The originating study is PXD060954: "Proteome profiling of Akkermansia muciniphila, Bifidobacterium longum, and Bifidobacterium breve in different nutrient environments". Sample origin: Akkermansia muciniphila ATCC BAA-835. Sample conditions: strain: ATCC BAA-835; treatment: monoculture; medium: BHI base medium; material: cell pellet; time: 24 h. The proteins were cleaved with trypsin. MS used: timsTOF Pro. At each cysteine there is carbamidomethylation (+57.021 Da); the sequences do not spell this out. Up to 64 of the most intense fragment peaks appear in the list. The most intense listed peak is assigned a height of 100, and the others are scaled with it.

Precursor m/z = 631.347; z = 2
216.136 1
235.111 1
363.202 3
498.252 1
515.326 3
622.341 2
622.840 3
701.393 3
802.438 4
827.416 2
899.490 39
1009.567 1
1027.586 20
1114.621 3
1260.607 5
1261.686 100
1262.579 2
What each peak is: y4 at 515.33; y6 +AD at 701.39; y7 +T at 802.44; y8 +P at 899.49; y9 +K at 1027.59; y10 +S at 1114.62; b2 +FS at 235.11; b3 +K at 363.20; y9-H2O at 1009.57; prec-H2O 2+ at 622.34; prec-NH3 2+ at 622.84; prec at 1261.69; int. SK at 216.14; int. PTADL at 498.25
Assignment: FSKPTADLVQR
Match probability: 99%
Not ruled out: none close
PTMs: none | Intensity explained: 95% | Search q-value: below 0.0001 | Organism: Akkermansia muciniphila | Neutral mass: 1260.679 Da | Order taken from the database: A6-D7, L8-R11